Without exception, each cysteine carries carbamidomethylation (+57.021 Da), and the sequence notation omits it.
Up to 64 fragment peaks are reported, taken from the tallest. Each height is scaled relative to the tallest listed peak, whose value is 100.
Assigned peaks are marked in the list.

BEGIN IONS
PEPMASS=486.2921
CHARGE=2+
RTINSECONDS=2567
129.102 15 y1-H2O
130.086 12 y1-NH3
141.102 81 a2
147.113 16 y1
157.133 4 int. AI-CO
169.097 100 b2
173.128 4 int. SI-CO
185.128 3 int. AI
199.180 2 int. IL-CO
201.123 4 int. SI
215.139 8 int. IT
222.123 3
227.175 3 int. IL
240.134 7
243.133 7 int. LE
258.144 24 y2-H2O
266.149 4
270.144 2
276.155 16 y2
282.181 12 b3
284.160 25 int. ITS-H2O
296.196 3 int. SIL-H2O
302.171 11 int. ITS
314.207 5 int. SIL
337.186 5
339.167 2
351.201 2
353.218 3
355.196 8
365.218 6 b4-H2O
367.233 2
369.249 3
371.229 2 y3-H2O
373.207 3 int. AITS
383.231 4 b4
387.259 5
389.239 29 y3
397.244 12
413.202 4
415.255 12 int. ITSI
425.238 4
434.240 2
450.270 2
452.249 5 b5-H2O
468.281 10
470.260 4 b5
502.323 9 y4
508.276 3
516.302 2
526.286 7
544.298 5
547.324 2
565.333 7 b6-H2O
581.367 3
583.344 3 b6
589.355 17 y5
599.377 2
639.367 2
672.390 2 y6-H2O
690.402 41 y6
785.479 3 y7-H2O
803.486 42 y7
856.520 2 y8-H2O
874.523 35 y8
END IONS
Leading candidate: PAITSILEK [0.99]
Modified residues: none
Molecular formula: C44H78N10O14
Theoretical neutral mass: 970.5699 Da
Explained intensity: 84%
Taxon: Homo sapiens
Residues the ladder does not order: none

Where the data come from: The sample was prepared from Homo sapiens. Fragmented by HCD.